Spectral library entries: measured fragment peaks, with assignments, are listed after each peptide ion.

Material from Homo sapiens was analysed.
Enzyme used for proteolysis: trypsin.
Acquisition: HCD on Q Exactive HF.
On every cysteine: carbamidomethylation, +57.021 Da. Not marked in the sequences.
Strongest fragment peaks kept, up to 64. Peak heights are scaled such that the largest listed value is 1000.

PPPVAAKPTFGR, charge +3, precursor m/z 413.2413
86.097; 919
98.060; 247
104.053; 132
106.049; 74
110.072; 302
120.081; 479 <immonium F>
126.055; 250
129.102; 1000
130.087; 90
136.076; 495
143.118; 73
147.113; 127
159.113; 110
167.118; 98 <a2>
169.133; 266
171.113; 85
175.119; 276 <y1>
183.113; 72
191.118; 129
193.097; 125
195.113; 108 <b2>
197.129; 240
199.181; 66
200.139; 67
201.123; 86
207.112; 74
221.128; 92
268.166; 153 <int. PVA>
272.173; 74
289.159; 361 <y5++>
294.182; 70 <int. PPV>
339.204; 97 <int. PVAA>
348.538; 129 <y10+++>
363.219; 151
365.220; 115 <int. PPVA>
374.886; 71
379.209; 149 <y3>
380.890; 262 <y11+++>
391.235; 121 <b4>
424.243; 141 <y8++>
436.256; 123 <int. PPVAA>
462.269; 111 <b5>
472.288; 205
473.778; 118 <y9++>
474.272; 60 <int. KPTF>
480.258; 282 <y4>
505.321; 64
513.298; 68 <y10-H2O++>
522.308; 423 <y10++>
533.305; 106 <b6>
559.297; 79 <y5-H2O>
564.351; 150 <int. PPVAAK>
570.830; 321 <y11++>
577.309; 958 <y5>
634.335; 80
637.329; 74
682.387; 62
691.365; 98
693.366; 153
705.406; 90 <y6>
725.441; 89
774.388; 130
776.442; 115 <y7>
847.478; 220 <y8>
Confidence in the match: almost certain

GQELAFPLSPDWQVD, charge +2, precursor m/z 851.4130
120.081; 321 <immonium F>
130.065; 75
134.045; 66 <y1>
136.076; 89
159.092; 190 <immonium W>
169.061; 113 <b2-NH3>
186.088; 316 <b2>
211.144; 90 <int. PL>
213.086; 106 <int. PD>
233.113; 241 <y2>
243.134; 96 <int. EL>
257.125; 72
258.109; 111 <int. QE>
298.177; 87 <int. PLS>
300.118; 70 <int. SPD>
314.172; 133 <int. ELA>
315.130; 310 <b3>
333.157; 170
343.161; 71 <y3-H2O>
354.166; 69
361.173; 73 <y3>
386.167; 88
399.166; 209 <int. PDW>
411.191; 93 <b4-NH3>
414.212; 70 <int. WQV>
416.191; 107
417.176; 68
425.202; 86
428.212; 108 <b4>
430.167; 66
454.230; 157
462.195; 99
471.259; 77 <a5>
482.223; 77 <b5-NH3>
486.199; 83 <int. SPDW>
488.212; 91
492.245; 67
499.252; 222 <b5>
510.257; 207 <int. PLSPD>
527.225; 540 <int. PDWQ>
530.254; 85
533.235; 160
598.288; 71
601.300; 285
614.254; 221
618.325; 156 <a6>
626.293; 381 <int. PDWQV>
629.292; 153 <b6-NH3>
646.320; 338 <b6>
668.337; 159
685.328; 69
695.324; 69
696.335; 250 <int. PLSPDW>
713.342; 202
759.330; 522 <y6>
806.377; 111
824.395; 479
846.359; 341 <y7>
923.464; 343
928.512; 244
1038.488; 96 <y9-H2O>
1056.499; 1000 <y9>
1203.562; 183 <y10>
1285.655; 106
Confidence in the match: almost certain